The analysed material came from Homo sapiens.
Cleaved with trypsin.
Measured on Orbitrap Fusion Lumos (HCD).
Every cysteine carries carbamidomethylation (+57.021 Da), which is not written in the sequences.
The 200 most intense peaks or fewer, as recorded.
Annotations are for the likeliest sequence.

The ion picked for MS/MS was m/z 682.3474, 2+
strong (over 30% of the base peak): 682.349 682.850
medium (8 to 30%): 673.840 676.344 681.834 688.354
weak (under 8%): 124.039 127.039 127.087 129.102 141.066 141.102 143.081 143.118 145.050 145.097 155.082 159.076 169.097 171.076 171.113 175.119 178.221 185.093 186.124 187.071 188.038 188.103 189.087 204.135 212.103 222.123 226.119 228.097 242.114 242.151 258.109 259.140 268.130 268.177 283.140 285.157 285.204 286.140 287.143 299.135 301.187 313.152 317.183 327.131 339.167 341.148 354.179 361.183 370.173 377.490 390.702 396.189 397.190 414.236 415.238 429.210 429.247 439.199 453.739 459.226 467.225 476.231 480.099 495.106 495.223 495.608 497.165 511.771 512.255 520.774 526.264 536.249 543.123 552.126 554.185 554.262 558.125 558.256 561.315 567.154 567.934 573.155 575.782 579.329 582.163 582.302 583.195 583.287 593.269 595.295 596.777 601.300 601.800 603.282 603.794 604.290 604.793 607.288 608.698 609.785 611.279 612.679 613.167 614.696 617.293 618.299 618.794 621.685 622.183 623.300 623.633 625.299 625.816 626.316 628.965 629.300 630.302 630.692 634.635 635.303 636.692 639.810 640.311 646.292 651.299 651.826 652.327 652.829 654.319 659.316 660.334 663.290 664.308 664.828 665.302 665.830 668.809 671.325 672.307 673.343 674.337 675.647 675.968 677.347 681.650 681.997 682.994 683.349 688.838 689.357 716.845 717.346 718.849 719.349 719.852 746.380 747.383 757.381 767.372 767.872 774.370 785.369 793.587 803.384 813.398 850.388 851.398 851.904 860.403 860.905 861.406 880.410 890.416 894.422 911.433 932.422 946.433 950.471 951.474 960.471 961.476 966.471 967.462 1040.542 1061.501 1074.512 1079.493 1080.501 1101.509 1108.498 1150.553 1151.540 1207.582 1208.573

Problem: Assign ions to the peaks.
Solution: 175.119 y1 | 688.354 y5 | 803.384 y6 | 932.422 y7 | 1079.493 y8 | 618.299 y9²⁺ | 285.204 b2 | 561.315 b4 | 676.344 b5 | 813.398 b6 | 960.471 b7 | 595.295 b9²⁺ | 259.140 y2-NH3 | 671.325 y5-NH3 | 785.369 y6-H2O | 609.785 y9-NH3²⁺ | 268.177 b2-NH3 | 659.316 b5-NH3 | 673.343 precursor-H2O²⁺ | 673.840 precursor-NH3²⁺ | 682.349 precursor²⁺ | 674.337 precursor-NH3²⁺ M+1 | 677.347 b5 M+1 | 682.850 precursor²⁺ M+1 | 683.349 precursor²⁺ M+2 | 689.357 y5 M+1 | 1080.501 y8 M+1

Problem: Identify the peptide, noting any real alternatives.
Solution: KRFEN[+0.9840]HFQTR
Certainty: very high

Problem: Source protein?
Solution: DnaJ homolog subfamily B member 9 (DNAJB9, Q9UBS3), residues 135 to 144.

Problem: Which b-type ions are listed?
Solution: b2, b4, b5, b6, b7 and b9.

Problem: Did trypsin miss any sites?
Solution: Missed cleavage count: 2; located after K1 and R2.